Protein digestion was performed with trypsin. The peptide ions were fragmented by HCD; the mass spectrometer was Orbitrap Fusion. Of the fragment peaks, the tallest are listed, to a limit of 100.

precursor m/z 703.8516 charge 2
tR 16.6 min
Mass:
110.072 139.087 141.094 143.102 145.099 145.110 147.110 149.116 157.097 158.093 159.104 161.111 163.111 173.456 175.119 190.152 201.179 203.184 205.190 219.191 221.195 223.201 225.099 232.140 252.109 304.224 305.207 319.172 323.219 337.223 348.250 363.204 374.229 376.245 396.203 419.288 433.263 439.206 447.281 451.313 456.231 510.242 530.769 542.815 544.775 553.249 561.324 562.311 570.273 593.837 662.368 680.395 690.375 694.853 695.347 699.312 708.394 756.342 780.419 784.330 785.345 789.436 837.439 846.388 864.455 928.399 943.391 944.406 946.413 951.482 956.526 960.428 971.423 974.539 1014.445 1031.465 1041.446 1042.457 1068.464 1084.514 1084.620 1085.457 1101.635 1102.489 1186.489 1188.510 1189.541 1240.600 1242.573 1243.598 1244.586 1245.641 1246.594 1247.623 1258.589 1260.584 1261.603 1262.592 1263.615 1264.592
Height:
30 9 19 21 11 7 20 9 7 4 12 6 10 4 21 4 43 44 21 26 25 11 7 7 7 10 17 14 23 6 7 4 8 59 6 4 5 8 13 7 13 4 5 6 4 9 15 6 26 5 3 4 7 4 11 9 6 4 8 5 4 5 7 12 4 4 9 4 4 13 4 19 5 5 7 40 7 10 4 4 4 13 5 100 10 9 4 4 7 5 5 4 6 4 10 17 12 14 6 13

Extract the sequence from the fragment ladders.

Precursor (2+) at m/z 703.8516: neutral mass 1405.689 Da.

y ladder as read from the C-terminus, with water plus a proton (19.018) as the base:
y1 175.119: +156.101 = R
y2 232.140: +57.021 = G
y3 319.172: +87.032 = S
y4 456.231: +137.059 = H
y5 570.273: +114.042 = N
y6 699.312: +129.039 = E
y7 846.388: +147.076 = F
y8 960.428: +114.040 = N
y9 1031.465: +71.037 = A
From: last y ion; to: whole peptide (MH+); difference: 375.23 = A with the terminal +304.21

Reading the b ions from the N-terminus, with a proton (1.007) as the start:
b1 376.245: +375.238 = A with the terminal +304.21
b2 447.281: +71.036 = A
b3 561.324: +114.043 = N
b4 708.394: +147.070 = F
b5 837.439: +129.045 = E
b6 951.482: +114.043 = N

Matched peptide: [iTRAQ8plex]-AANFENHSGR. Calculated mass: 1405.701 Da.

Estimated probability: 99%
Peak annotations:
| m/z | ion |
|---|---|
| 110.072 | Imm-H |
| 158.093 | y1-NH3 |
| 175.119 | y1 |
| 232.140 | y2 |
| 319.172 | y3 |
| 348.250 | a1 |
| 376.245 | b1 |
| 419.288 | a2 |
| 439.206 | y4-NH3 |
| 447.281 | b2 |
| 456.231 | y4 |
| 544.775 | b7^2+ |
| 553.249 | y5-NH3 |
| 561.324 | b3 |
| 570.273 | y5 |
| 694.853 | p-H2O^2+ |
| 695.347 | p-NH3^2+ |
| 699.312 | y6 |
| 708.394 | b4 |
| 837.439 | b5 |
| 846.388 | y7 |
| 943.391 | y8-NH3 |
| 951.482 | b6 |
| 960.428 | y8 |
| 1014.445 | y9-NH3 |
| 1031.465 | y9 |